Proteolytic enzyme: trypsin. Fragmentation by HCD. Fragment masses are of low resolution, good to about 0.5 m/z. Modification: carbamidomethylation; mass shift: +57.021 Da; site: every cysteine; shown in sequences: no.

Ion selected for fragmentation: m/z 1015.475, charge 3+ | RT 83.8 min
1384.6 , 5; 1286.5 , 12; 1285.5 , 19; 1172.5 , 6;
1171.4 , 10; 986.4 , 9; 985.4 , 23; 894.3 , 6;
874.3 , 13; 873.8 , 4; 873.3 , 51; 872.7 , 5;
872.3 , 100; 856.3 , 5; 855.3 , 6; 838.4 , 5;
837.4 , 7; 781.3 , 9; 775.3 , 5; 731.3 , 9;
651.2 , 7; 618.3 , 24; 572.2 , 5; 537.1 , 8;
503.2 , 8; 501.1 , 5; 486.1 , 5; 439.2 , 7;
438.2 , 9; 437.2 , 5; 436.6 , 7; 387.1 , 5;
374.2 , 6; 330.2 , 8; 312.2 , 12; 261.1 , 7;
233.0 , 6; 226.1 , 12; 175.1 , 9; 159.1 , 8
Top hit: ESIYPYLEDIPDPQVNWIPCNNPDR, 90%
Modified residues: only the fixed ones; Monoisotopic mass: 3043.4022 Da; Cleavages seen: 10 of 24; Order not shown by the fragments: E1-I3, Y4-Q14, C20-N21, P23-D24
Identified fragments:
| m/z | ion |
|---|---|
| 159.1 | imm. W |
| 175.1 | y1 |
| 312.2 | b3-H2O |
| 330.2 | b3 |
| 387.1 | y3 |
| 436.6 | y7²⁺ |
| 501.1 | y4 |
| 572.2 | b5-H2O |
| 775.3 | y6 |
| 855.3 | y7-NH3 |
| 872.3 | y7 |
| 985.4 | y8 |
| 986.4 | y8 iso1 |
| 1171.4 | y9 |
| 1172.5 | y9 iso1 |
| 1285.5 | y10 |
| 1286.5 | y10 iso1 |
| 1384.6 | y11 |